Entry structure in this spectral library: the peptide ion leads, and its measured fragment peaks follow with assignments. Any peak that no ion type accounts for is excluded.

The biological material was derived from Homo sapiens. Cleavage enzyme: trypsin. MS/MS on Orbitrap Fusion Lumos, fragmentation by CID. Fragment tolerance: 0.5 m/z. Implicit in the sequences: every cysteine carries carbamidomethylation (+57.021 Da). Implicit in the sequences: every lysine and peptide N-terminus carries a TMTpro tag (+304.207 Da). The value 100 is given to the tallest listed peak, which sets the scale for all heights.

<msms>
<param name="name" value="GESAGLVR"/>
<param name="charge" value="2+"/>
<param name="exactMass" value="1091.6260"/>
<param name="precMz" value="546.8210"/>
<mass>515.28 918.53 819.50 602.42 537.82 491.31 706.39 919.53 175.16 498.22 257.22</mass>
<abundance>100 62 44 40 38 25 24 18 17 11 8</abundance>
<ion>"y5+" "b7+" "b6+" "y6+" "parent-H2O++" "b2+" "b5+" "b7+ M+1" "y1+" "y5-NH3+" "y2-NH3+"</ion>
</msms>
Match confidence: high, 98%